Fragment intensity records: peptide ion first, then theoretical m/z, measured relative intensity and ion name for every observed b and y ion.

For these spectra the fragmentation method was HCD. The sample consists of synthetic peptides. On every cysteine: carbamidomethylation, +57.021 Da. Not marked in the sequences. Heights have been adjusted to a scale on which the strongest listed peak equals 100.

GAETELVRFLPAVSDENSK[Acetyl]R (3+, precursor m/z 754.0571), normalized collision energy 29
129.066   12% <b2>
175.119   7% <y1>
258.108   6% <b3>
345.224   3% <y2>
359.156   6% <b4>
428.730   27% <b8++>
432.257   9% <y3>
439.204   3% <y7++>
488.199   4% <b5>
502.264   8% <b9++>
546.299   19% <y4>
558.806   6% <b10++>
572.783   42% <y10++>
601.283   4% <b6>
607.332   6% <b11++>
642.851   6% <b12++>
675.342   30% <y5>
692.385   2% <b13++>
700.351   3% <b7>
780.910   11% <y13++>
790.369   34% <y6>
830.444   15% <y14++>
856.452   18% <b8>
877.401   94% <y7>
886.986   22% <y15++>
951.508   16% <y16++>
976.469   33% <y8>
1002.031   23% <y17++>
1003.521   38% <b9>
1047.506   17% <y9>
1066.553   7% <y18++>
1116.605   67% <b10>
1144.559   100% <y10>
1284.695   15% <b12>
1383.763   5% <b13>

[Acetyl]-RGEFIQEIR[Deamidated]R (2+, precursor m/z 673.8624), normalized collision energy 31
175.119   100% <y1>
199.119   15% <b1>
385.183   11% <b3>
387.201   4% <b6++>
445.288   18% <y3>
451.722   5% <b7++>
574.331   10% <y4>
645.336   11% <b5>
702.389   16% <y5>
773.394   13% <b6>
815.473   3% <y6>
902.437   35% <b7>
962.542   6% <y7>
1015.521   13% <b8>
1148.606   15% <y9>
1172.606   5% <b9>

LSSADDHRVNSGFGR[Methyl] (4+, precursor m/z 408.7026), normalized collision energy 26
189.135   1% <y1>
201.123   5% <b2>
246.156   2% <y2>
348.521   4% <y9+++>
386.864   8% <y10+++>
393.224   3% <y3>
425.206   9% <y11+++>
448.885   28% <y12+++>
450.246   4% <y4>
453.749   9% <y8++>
477.896   60% <y13+++>
491.241   1% <b9++>
506.906   100% <y14+++>
522.278   42% <y9++>
537.278   5% <y5>
579.792   14% <y10++>
637.305   34% <y11++>
651.321   3% <y6>
672.824   32% <y12++>
716.340   7% <y13++>
750.389   2% <y7>

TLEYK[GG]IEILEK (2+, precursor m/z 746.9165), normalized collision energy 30
147.113   41% <y1>
215.139   100% <b2>
276.155   31% <y2>
344.182   45% <b3>
389.239   43% <y3>
502.324   34% <y4>
575.329   27% <y8++>
631.366   68% <y5>
639.851   24% <y9++>
696.393   24% <y10++>
744.450   76% <y6>
749.383   24% <b5>
862.467   14% <b6>
986.588   53% <y7>
991.509   15% <b7>
1104.594   20% <b8>
1149.651   74% <y8>
1217.678   12% <b9>
1278.694   78% <y9>

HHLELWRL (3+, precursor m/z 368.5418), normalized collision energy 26
132.102   3% <y1>
138.066   4% <b2++>
194.608   3% <b3++>
237.645   2% <y3++>
259.130   28% <b4++>
275.125   75% <b2>
288.203   16% <y2>
294.187   5% <y4++>
315.672   3% <b5++>
388.209   19% <b3>
474.282   100% <y3>
486.762   1% <b7++>
517.252   37% <b4>
587.366   70% <y4>
630.336   4% <b5>
716.409   17% <y5>

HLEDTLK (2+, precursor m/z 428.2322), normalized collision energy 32
147.113   100% <y1>
251.150   66% <b2>
260.197   24% <y2>
361.245   26% <y3>
380.193   9% <b3>
476.271   11% <y4>
495.220   54% <b4>
596.267   70% <b5>
605.314   27% <y5>
709.352   19% <b6>
718.398   57% <y6>

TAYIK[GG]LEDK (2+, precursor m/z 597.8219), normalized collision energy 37
147.113   19% <y1>
173.092   50% <b2>
262.140   36% <y2>
336.155   27% <b3>
391.182   19% <y3>
430.248   4% <y6++>
467.256   5% <b7++>
504.266   60% <y4>
511.779   3% <y7++>
746.404   100% <y5>
859.488   51% <y6>
1022.552   49% <y7>
1093.589   6% <y8>

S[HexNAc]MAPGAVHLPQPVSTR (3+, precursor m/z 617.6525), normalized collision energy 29
175.119   2% <y1>
363.199   6% <y3>
517.791   5% <y9++>
559.320   11% <y5>
567.325   2% <y10++>
631.354   5% <y12++>
679.881   100% <y13++>
715.399   38% <y14++>
784.431   72% <y7>
897.515   17% <y8>
1034.574   27% <y9>
1133.643   7% <y10>
1358.754   9% <y13>

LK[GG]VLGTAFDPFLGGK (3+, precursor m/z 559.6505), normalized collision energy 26
147.113   2% <y1>
261.156   10% <y3>
309.684   35% <y6++>
356.229   5% <b2>
363.729   2% <b6++>
367.198   12% <y7++>
374.240   7% <y4>
399.248   3% <b7++>
440.732   7% <y8++>
455.298   5% <b3>
476.250   2% <y9++>
530.295   4% <b9++>
568.382   8% <b4>
618.361   100% <y6>
625.403   7% <b5>
726.451   26% <b6>
733.388   51% <y7>
797.488   50% <b7>
880.456   40% <y8>
944.556   4% <b8>
951.493   7% <y9>
1059.583   7% <b9>